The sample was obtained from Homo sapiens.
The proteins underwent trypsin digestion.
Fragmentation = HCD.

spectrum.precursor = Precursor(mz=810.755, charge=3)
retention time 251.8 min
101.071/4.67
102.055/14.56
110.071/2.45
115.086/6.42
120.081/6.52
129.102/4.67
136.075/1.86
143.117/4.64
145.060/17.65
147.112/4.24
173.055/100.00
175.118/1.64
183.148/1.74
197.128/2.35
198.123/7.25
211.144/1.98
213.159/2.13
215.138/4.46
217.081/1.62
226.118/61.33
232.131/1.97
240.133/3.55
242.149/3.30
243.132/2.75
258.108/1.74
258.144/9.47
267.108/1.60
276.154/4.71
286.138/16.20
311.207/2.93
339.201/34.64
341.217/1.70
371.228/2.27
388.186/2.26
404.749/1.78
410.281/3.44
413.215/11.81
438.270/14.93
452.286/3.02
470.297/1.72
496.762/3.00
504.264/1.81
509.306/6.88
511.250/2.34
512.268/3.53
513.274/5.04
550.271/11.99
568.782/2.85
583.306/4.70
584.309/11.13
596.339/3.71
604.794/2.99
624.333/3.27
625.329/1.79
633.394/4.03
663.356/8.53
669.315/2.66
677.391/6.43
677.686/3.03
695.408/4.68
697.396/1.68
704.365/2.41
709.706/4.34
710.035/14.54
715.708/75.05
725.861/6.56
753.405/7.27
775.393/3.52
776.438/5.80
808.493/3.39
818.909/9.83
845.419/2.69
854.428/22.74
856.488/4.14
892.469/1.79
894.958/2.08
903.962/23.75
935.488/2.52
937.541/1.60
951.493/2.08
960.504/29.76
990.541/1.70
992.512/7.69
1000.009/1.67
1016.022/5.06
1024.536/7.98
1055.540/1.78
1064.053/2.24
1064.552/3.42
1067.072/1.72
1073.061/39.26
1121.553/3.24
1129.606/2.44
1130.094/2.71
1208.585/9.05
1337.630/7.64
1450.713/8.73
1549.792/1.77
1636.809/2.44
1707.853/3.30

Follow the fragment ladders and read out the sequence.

With m/z 810.755 and charge 3+, the precursor has a neutral mass of 2429.243 Da.

From the C-terminus, the y series, with water plus one proton (19.018) as its origin:
y1 147.112: +128.094 = K
y2 276.154: +129.042 = E
y3 413.215: +137.061 = H
y4 550.271: +137.056 = H
y5 663.356: +113.085 = L/I
y6 776.438: +113.082 = L/I
y8 992.512: +216.074 = a mass that would fit D + T, or E + S
y9 1121.553: +129.041 = E
y10 1208.585: +87.032 = S
y11 1337.630: +129.045 = E
y12 1450.713: +113.083 = L/I
y13 1549.792: +99.079 = V
y14 1636.809: +87.017 = S
y15 1707.853: +71.044 = A
From the last y ion to the whole peptide (MH+): 722.40 = a gap, left open

In the b series, reading runs from the N-terminus and begins at a proton (1.007):
b(n) 173.055: +172.048 = a mass that would fit D + G
b(n) 286.138: +113.083 = L/I
b(n) 511.250: +225.112 = a mass that would fit P + Q
b(n) 624.333: +113.083 = L/I

Given the precursor mass, the b ion at 624.333 and the y ion at 1707.853 break bonds that are 99.07 apart: V

What the steps support is [gap 172.048]L[gap 225.112]LVASVLESE[gap 216.074]LLHHEK; they leave the rest open. L stands for leucine or isoleucine, which have the same mass.

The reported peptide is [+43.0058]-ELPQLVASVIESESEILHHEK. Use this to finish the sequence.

172.048 Da is [+43.0058]-E, whose residues add up to 172.048.
225.112 Da is PQ, whose residues add up to 225.111.
216.074 Da is SE, whose residues add up to 216.075.
Total: 2429.244 Da calculated, 2429.243 Da from the precursor.

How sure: 99%
Peak identities:
173.055,b(1)+
715.708,y(19)+++
226.118,PQ internal
1073.061,y(19)++
339.201,LPQ internal
960.504,y(17)++
903.962,y(16)++
854.428,y(15)++
145.060,a(1)+
286.138,b(2)+
438.270,PQLV internal
102.055,Imm-E
550.271,y(4)+
413.215,y(3)+
818.909,y(14)++
258.144,a(2)+
1208.585,y(10)+
1450.713,y(12)+
663.356,y(5)+
1024.536,y(18)++
992.512,y(8)+
1337.630,y(11)+
753.405,y(20)+++
198.123,PQ-CO internal
509.306,PQLVA internal
725.861,y(12)++
776.438,y(6)+
1016.022,y(18)-NH3++
276.154,y(2)+
129.102,y(1)-H2O+
101.071,Imm-Q
215.138,IE-CO internal
147.112,y(1)+
596.339,a(5)+
775.393,y(13)++
1064.552,y(19)-NH3++
1707.853,y(15)+
242.149,QL internal
624.333,b(5)+
1121.553,y(9)+
452.286,LPQL internal
496.762,y(8)++
604.794,y(10)++
243.132,IE internal
845.419,y(15)-H2O++
669.315,y(11)++
110.071,Imm-H
1636.809,y(14)+
1129.606,y(20)++
511.250,b(4)+
371.228,LVAS internal
1064.053,y(19)-H2O++
213.159,LV internal
894.958,y(16)-H2O++
951.493,y(17)-H2O++
211.144,LP internal
1549.792,y(13)+
183.148,LP-CO internal
341.217,QLV internal
217.081,ES internal
267.108,HE internal